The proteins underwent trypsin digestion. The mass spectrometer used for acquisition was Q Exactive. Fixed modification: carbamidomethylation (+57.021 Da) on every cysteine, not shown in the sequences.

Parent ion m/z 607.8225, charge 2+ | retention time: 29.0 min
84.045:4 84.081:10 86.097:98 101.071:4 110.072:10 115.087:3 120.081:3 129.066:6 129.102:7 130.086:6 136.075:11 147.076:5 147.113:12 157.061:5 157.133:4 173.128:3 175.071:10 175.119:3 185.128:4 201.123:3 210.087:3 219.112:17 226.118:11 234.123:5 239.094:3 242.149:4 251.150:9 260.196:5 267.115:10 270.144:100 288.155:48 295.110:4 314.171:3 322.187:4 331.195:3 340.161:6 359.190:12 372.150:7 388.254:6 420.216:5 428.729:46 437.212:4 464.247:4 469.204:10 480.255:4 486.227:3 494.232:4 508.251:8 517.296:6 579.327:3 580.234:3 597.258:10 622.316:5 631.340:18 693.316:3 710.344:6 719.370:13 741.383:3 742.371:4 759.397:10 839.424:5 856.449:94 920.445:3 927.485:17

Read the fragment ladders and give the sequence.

Precursor record: m/z 607.8225 | charge 2+ | neutral mass 1213.630 Da.

y series, reading in from the C-terminus, initial value water plus a proton (19.018):
y1 147.113: +128.095 = K
y2 260.196: +113.083 = L/I
y3 388.254: +128.058 = Q
y4 517.296: +129.042 = E
y5 631.340: +114.044 = N
y6 759.397: +128.057 = Q
y7 856.449: +97.052 = P
y8 927.485: +71.036 = A
Interval from the last y ion to the full peptide (MH+): 287.15 = a gap consistent with M + R

Here is the b series, read from the N-terminus and starting from a proton (1.007):
b2 175.071: +174.064 = possibly S + S
b3 288.155: +113.084 = L/I
b4 359.190: +71.035 = A

These steps get as far as [174.064 Da]LAPQNEQLK, leaving the gaps open. L stands for leucine or isoleucine, which have the same mass.

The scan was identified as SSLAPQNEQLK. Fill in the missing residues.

SS weighs 174.064, for the gap of 174.064.
Calculated mass 1213.630 Da; observed 1213.630 Da.

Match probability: 0.99
Peak labels: 147.113 y1; 260.196 y2; 388.254 y3; 517.296 y4; 631.340 y5; 759.397 y6; 856.449 y7; 428.729 y7^2+; 927.485 y8; 464.247 y8^2+; 175.071 b2; 288.155 b3; 359.190 b4; 129.102 y1-H2O; 130.086 y1-NH3; 741.383 y6-H2O; 742.371 y6-NH3; 839.424 y7-NH3; 420.216 y7-NH3^2+; 157.061 b2-H2O; 270.144 b3-H2O; 147.076 a2; 331.195 a4; 157.133 internal LA-CO; 173.128 internal SL-CO; 185.128 internal LA; 201.123 internal SL; 226.118 internal PQ; 242.149 internal QL; 340.161 internal PQN; 372.150 internal QNE; 469.204 internal PQNE; 597.258 internal PQNEQ; 710.344 internal PQNEQL; 84.045 imm E-H2O; 84.081 imm K-NH3; 86.097 imm L/I; 101.071 imm Q